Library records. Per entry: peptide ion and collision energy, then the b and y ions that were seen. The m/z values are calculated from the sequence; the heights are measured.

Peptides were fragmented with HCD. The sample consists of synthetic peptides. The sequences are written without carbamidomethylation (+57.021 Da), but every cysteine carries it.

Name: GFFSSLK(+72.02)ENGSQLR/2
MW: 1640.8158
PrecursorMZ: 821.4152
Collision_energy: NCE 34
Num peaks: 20
175.119 30 y(1)
205.097 27 b(2)
288.203 28 y(2)
352.166 13 b(3)
416.262 7 y(3)
439.198 6 b(4)
502.262 4 y(8)++
503.294 9 y(4)
526.230 2 b(5)
558.804 1 y(9)++
560.315 24 y(5)
639.314 3 b(6)
674.358 52 y(6)
803.401 91 y(7)
968.472 2 b(8)
1003.517 100 y(8)
1116.601 42 y(9)
1203.633 52 y(10)
1290.665 50 y(11)
1437.733 8 y(12)

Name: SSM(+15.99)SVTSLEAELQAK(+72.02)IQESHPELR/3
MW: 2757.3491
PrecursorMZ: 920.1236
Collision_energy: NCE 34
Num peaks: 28
175.071 4 b(2)
175.119 46 y(1)
288.203 32 y(2)
322.107 17 b(3)
409.139 17 b(4)
417.246 10 y(3)
508.207 7 b(5)
514.298 100 y(4)
651.357 28 y(5)
690.367 8 y(11)++
696.287 6 b(7)
738.389 37 y(6)
754.397 6 y(12)++
810.939 6 y(13)++
867.432 30 y(7)
910.979 18 y(15)++
975.500 15 y(16)++
995.490 68 y(8)
1075.558 18 y(18)++
1108.575 78 y(9)
1126.082 19 y(19)++
1219.132 9 y(21)++
1251.577 12 b(12)
1308.691 45 y(10)
1379.728 56 y(11)
1507.786 33 y(12)
1620.870 21 y(13)
1820.950 7 y(15)

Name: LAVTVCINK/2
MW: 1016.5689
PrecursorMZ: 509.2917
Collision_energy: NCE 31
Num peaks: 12
147.113 15 y(1)
185.128 100 b(2)
261.156 25 y(2)
284.197 10 b(3)
367.697 3 y(6)++
374.240 14 y(3)
385.245 3 b(4)
534.270 41 y(4)
633.339 29 y(5)
734.387 74 y(6)
833.455 71 y(7)
904.492 24 y(8)

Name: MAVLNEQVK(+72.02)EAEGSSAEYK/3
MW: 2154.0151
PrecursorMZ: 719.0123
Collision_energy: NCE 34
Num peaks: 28
147.113 19 y(1)
203.085 57 b(2)
302.153 43 b(3)
310.176 52 y(2)
371.174 3 y(7)++
415.237 11 b(4)
439.219 17 y(3)
471.214 12 y(9)++
510.256 16 y(4)
529.280 11 b(5)
543.287 4 b(9)++
597.288 22 y(5)
635.794 4 y(11)++
658.323 20 b(6)
684.320 20 y(6)
685.328 7 y(12)++
741.341 100 y(7)
786.381 21 b(7)
823.391 4 b(15)++
870.384 56 y(8)
885.450 30 b(8)
941.421 73 y(9)
1070.464 70 y(10)
1085.566 6 b(9)
1270.580 30 y(11)
1285.646 2 b(11)
1369.648 9 y(12)
1497.707 3 y(13)